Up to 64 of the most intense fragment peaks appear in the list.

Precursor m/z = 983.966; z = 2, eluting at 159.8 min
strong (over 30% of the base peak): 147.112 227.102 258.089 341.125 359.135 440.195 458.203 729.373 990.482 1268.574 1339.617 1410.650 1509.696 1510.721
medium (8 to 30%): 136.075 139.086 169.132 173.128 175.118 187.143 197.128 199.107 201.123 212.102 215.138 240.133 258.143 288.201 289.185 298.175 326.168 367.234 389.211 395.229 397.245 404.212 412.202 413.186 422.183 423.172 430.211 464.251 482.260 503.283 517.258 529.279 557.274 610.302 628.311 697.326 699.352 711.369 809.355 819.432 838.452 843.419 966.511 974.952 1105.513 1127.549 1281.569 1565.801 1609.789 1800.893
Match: C(cam)PTVVAAYDFNPEVDAAK
Chance of being right: 99%
Modified residues: carbamidomethylation on C1
Elemental formula: C87H131N21O29S
Calculated mass: 1965.9142 Da
Intensity explained: 68%
Backbone bonds with an ion: 14 of 17
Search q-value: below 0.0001
Protein's organism: Danio rerio
Observed mass: 1965.917 Da
Residues whose order the peaks leave open: C1-P2, P12-E13
Ions assigned:
imm. Y 136.075
y1 147.112
internal PT 199.107
y2-NH3 201.123
internal NP 212.102
internal PE 227.102
b2 258.089
y3 289.185
internal PTV 298.175
internal PEV 326.168
b3-H2O 341.125
b3 359.135
internal PTVV 397.245
y4 404.212
a4 430.211
b4-H2O 440.195
b4 458.203
y5 503.283
a5 529.279
b5 557.274
b6-H2O 610.302
b6 628.311
b7 699.352
y7-H2O 711.369
y7 729.373
y8 843.419
prec-H2O++ 974.952
y9 990.482
y10 1105.513
y11 1268.574
y12 1339.617
y13 1410.650
y14 1509.696

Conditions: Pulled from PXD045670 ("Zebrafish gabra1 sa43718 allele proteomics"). The origin of the sample is Danio rerio. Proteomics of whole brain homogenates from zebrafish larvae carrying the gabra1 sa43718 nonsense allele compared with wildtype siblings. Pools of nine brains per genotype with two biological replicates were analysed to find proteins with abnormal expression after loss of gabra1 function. Recorded for this sample: material: whole brain homogenate. Protease for the digest: trypsin. Data acquired on Q Exactive.